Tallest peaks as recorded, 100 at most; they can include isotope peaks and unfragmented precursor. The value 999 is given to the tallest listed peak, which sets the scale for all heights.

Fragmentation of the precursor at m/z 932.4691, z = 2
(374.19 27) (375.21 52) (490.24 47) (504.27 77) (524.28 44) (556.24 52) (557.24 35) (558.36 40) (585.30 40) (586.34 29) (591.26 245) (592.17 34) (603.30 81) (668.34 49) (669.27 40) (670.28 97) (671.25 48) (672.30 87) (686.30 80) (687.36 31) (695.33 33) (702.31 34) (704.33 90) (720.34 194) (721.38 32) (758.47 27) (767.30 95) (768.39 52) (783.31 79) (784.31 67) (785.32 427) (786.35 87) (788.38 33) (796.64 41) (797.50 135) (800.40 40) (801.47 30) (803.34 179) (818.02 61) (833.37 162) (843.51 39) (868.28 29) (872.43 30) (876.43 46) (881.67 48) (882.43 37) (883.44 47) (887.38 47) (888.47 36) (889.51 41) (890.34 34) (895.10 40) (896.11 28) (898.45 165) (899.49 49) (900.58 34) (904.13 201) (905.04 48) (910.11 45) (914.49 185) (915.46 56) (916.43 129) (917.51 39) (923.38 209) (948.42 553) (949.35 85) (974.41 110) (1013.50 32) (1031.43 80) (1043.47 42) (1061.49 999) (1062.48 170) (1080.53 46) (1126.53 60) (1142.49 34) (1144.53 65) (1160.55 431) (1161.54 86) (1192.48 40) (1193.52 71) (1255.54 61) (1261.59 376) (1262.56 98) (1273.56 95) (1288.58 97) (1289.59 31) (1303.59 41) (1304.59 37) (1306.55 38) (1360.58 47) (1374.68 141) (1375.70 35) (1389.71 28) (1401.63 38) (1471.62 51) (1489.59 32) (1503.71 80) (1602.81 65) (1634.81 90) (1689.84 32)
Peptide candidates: {"TQMELTVIDLESEISR": 0.99}
Molecular formula: C78H134N20O30S | Monoisotopic mass: 1862.9295 Da | Cleavages seen: 14 of 15 | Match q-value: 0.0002 | Order not shown by the fragments: T1-Q2
Ion assignments: 375.21 = y3+ | 490.24 = b4+ | 504.27 = y4+ | 585.30 = b5-H2O+ | 591.26 = y5+ | 592.17 = y5+ isotope | 603.30 = b5+ | 686.30 = b6-H2O+ | 702.31 = y6-H2O+ | 704.33 = b6+ | 720.34 = y6+ | 721.38 = y6+ isotope | 785.32 = b7-H2O+ | 803.34 = b7+ | 833.37 = y7+ | 898.45 = b8-H2O+ | 916.43 = b8+ | 917.51 = b8+ isotope | 923.38 = precursor-H2O++ | 948.42 = y8+ | 949.35 = y8+ isotope | 1013.50 = b9-H2O+ | 1031.43 = b9+ | 1043.47 = y9-H2O+ | 1061.49 = y9+ | 1062.48 = y9+ isotope | 1126.53 = b10-H2O+ | 1142.49 = y10-H2O+ | 1144.53 = b10+ | 1160.55 = y10+ | 1161.54 = y10+ isotope | 1255.54 = b11-H2O+ | 1261.59 = y11+ | 1262.56 = y11+ isotope | 1273.56 = b11+ | 1360.58 = b12+ | 1374.68 = y12+ | 1375.70 = y12+ isotope | 1471.62 = b13-H2O+ | 1489.59 = b13+ | 1503.71 = y13+ | 1602.81 = b14+ | 1634.81 = y14+ | 1689.84 = b15+

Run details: Peptides were fragmented with CID and the spectra were recorded on Orbitrap Fusion ETD. Fragment masses are of low resolution, good to about 0.5 m/z. Sample: chemically synthesised peptides.